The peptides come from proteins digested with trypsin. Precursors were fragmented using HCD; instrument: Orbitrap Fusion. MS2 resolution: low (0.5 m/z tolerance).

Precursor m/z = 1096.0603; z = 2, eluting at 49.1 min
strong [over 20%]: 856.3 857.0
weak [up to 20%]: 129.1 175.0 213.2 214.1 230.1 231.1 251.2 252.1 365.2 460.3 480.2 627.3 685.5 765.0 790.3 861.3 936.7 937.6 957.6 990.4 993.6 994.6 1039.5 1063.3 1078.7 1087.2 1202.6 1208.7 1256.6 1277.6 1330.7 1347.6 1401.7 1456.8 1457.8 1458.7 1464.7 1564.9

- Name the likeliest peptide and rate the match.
  IHNDFYAQSSALQQQLVTK
How sure: 99%

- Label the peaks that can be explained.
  {"129.1": "y1-H2O+", "230.1": "y2-H2O+", "251.2": "b2+", "365.2": "b3+", "460.3": "y4+", "480.2": "b4+", "627.3": "b5+", "790.3": "b6+", "856.3": "y15++", "861.3": "b7+", "957.6": "y8+", "1039.5": "y18++", "1087.2": "p-H2O++", "1202.6": "y11+", "1330.7": "y12+", "1347.6": "b12+", "1401.7": "y13+", "1457.8": "b13-H2O+", "1564.9": "y14+"}

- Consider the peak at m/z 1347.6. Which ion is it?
  It is b12+ at m/z 1347.6: the first 12 residues (IHNDFYAQSSAL), charge 1+.